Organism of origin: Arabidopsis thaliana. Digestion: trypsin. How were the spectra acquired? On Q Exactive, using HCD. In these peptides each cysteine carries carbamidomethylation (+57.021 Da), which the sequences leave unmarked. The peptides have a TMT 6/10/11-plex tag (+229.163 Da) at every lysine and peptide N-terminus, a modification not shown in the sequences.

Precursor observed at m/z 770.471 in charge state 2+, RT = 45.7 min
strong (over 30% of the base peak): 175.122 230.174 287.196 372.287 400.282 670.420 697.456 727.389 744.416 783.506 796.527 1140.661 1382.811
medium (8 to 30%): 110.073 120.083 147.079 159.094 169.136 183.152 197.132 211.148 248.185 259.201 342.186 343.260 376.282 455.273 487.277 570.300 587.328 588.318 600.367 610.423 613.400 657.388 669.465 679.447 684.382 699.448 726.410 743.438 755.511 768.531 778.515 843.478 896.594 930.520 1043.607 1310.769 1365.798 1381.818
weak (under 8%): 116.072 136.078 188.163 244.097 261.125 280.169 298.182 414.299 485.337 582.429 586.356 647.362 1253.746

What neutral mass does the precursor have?
1538.927 Da, calculated as (m/z − 1.00728) × 2.

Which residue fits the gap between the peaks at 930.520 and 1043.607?
The separation is 113.087, consistent with leucine or isoleucine (L/I) at residue mass 113.084.

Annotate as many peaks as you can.
imm(F) 120.083; internal-VP-CO 169.136; y1 175.122; internal-LP-CO 183.152; internal-VP 197.132; internal-LP 211.148; cleaved tag 230.174; a1 259.201; internal-PLS-H2O 280.169; b1 287.196; internal-PLS 298.182; internal-PPF 342.186; a2 372.287; b2 400.282; internal-PPFL 455.273; internal-PPFLD 570.300; a4 582.429; b4 610.423; y5 647.362; a5 669.465; b5-H2O 679.447; b5 697.456; y6-H2O 726.410; y6-NH3 727.389; y6 744.416; a6 768.531; b6-H2O 778.515; b6 796.527; y8 930.520; y9 1043.607; y10 1140.661; y11 1253.746

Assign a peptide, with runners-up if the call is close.
- GLPLSVPPFLDR | confident